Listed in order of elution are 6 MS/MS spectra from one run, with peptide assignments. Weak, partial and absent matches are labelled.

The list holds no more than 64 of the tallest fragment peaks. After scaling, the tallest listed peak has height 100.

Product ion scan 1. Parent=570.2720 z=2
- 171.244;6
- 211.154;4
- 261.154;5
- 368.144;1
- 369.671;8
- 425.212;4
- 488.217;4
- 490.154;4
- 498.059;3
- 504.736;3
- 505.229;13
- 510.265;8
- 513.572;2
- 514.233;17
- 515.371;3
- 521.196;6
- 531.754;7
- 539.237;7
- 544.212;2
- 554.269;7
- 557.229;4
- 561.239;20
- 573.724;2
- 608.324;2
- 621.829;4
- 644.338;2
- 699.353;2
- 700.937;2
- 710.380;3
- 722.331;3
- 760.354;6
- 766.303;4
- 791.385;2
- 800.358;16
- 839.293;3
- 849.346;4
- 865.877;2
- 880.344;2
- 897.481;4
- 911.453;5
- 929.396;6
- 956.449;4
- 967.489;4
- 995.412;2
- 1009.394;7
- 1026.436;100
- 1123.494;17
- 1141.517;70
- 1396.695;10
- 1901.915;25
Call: IPENFDYNK
Match probability: 99%
Modifications: none
Error: -0.0 ppm
Intensity explained: 31%
Peak labels:
261.15 y(2)
539.24 y(4)
766.30 int(PENFDY)
800.36 y(6)
929.40 y(7)
1026.44 y(8)

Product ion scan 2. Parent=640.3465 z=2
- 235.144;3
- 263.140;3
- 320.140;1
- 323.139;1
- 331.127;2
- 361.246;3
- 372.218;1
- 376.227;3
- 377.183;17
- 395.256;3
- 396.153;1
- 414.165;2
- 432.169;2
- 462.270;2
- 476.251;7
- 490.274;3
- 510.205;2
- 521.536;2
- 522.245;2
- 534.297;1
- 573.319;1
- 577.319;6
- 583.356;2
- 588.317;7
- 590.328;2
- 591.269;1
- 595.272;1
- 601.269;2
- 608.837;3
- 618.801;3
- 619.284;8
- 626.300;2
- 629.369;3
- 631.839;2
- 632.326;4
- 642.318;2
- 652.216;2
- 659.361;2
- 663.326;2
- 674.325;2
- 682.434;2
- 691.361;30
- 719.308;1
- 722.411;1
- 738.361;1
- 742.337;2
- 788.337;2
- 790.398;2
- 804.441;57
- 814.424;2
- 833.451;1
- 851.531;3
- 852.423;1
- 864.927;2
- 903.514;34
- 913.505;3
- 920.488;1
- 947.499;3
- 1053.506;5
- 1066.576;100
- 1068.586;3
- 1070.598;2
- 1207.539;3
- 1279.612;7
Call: NVYVINSETIK
Match probability: 99%
Modifications: none
Error: -2.7 ppm
Intensity explained: 69%
Peak labels:
235.14 int(VY-CO)
263.14 int(VY)
331.13 int(NSE)
361.25 y(3)
377.18 b(3)
432.17 int(NSET)
476.25 b(4)
577.32 y(5)
631.84 prec-NH3++
691.36 y(6)
790.40 b(7)
804.44 y(7)
903.51 y(8)
1066.58 y(9)

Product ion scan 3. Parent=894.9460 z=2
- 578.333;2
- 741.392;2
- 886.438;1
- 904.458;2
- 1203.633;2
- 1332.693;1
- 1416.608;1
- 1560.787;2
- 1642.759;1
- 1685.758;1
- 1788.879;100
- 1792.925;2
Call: IDVEEGNKYYFGNIK
Match probability: 90%
Modifications: none
Error: +2.5 ppm
Intensity explained: 95%
Peak labels:
578.33 y(5)
741.39 y(6)
886.44 prec-NH3++
904.46 y(7)
1203.63 y(10)
1560.79 y(13)
1642.76 b(14)
1788.88 prec

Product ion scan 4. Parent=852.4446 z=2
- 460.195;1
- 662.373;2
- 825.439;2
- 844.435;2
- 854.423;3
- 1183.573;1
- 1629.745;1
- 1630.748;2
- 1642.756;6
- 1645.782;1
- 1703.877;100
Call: REVQSVFAATTFGYK
Match probability: 60%
Peak labels:
1703.88 prec

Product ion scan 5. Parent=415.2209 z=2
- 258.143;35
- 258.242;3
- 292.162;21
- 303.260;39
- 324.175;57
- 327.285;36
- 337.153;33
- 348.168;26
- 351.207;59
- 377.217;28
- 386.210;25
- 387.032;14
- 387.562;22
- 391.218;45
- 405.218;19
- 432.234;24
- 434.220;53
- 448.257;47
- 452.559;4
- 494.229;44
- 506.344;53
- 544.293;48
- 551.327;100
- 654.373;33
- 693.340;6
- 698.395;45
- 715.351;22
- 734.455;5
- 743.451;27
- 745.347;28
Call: MFSIGFK
Match probability: 90%
Modifications: none
Error: +8.2 ppm
Intensity explained: 24%
Peak labels:
258.14 int(SIG)
351.21 y(3)
551.33 y(5)
698.40 y(6)

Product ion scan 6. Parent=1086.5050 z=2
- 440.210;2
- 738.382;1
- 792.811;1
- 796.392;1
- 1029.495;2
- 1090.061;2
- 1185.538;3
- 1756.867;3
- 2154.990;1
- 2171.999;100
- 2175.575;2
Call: DNADPEGGVIFAYHVADPER
Match probability: 60%
Peak labels:
1756.87 y(16)
2172.00 prec

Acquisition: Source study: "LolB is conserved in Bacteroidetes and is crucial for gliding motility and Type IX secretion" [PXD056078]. The sample was prepared from Flavobacterium johnsoniae. Digestion protease: trypsin. Instrument: timsTOF Pro.